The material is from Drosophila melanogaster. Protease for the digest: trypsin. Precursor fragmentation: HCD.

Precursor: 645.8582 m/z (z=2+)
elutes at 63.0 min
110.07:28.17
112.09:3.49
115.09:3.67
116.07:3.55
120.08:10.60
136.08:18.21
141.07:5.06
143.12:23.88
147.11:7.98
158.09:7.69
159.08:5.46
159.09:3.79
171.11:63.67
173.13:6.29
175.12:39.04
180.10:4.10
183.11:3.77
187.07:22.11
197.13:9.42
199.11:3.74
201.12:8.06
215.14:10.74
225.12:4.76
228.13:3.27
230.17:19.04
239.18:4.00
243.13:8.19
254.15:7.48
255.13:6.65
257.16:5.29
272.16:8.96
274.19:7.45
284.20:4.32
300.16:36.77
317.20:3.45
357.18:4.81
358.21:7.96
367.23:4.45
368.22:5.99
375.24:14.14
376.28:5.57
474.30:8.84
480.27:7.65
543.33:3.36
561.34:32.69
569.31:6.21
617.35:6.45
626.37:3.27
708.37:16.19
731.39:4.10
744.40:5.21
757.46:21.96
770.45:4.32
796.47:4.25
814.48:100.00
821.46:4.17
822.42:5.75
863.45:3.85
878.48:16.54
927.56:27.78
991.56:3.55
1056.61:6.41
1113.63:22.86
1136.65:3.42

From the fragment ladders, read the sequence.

The precursor is at m/z 645.8582, its charge is 2+, and its neutral mass is 1289.702 Da.

Reading from the C-terminal end, the y series starts at water plus a proton (19.018):
y1 175.12: +156.10 = R
y2 274.19: +99.07 = V
y3 375.24: +101.05 = T
y4 474.30: +99.06 = V
y5 561.34: +87.04 = S
y6 708.37: +147.03 = M(+15.99)
y7 821.46: +113.09 = L/I
y8 878.48: +57.02 = G
y9 991.56: +113.08 = L/I
From: last y ion; to: whole peptide (MH+); difference: 299.15 = a gap consistent with L/I + W

The b ions, taken from the N-terminus, build up from a proton (1.007):
b2 171.11: +170.10 = a gap consistent with A + V, or G + L/I
b3 300.16: +129.05 = E

Result: <gap 170.10>ELGLM[+15.9949]SVTVR, incomplete where a mass is shown. I and L are not distinguished.

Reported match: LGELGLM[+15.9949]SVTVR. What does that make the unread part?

The gap of 170.10 is LG, calculated 170.106.
Total: 1289.701 Da calculated, 1289.702 Da from the precursor.

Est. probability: 99%
Fragment matches: 175.12 = y1, 274.19 = y2, 375.24 = y3, 474.30 = y4, 561.34 = y5, 708.37 = y6, 821.46 = y7, 878.48 = y8, 991.56 = y9, 171.11 = b2, 300.16 = b3, 158.09 = y1-NH3, 257.16 = y2-NH3, 358.21 = y3-NH3, 543.33 = y5-H2O, 757.46 = y7-CH4SO, 814.48 = y8-CH4SO, 927.56 = y9-CH4SO, 1056.61 = y10-CH4SO, 1113.63 = y11-CH4SO, 143.12 = a2, 272.16 = a3, 284.20 = internal-LGL, 357.18 = internal-GELG, 112.09 = Imm-R-NH3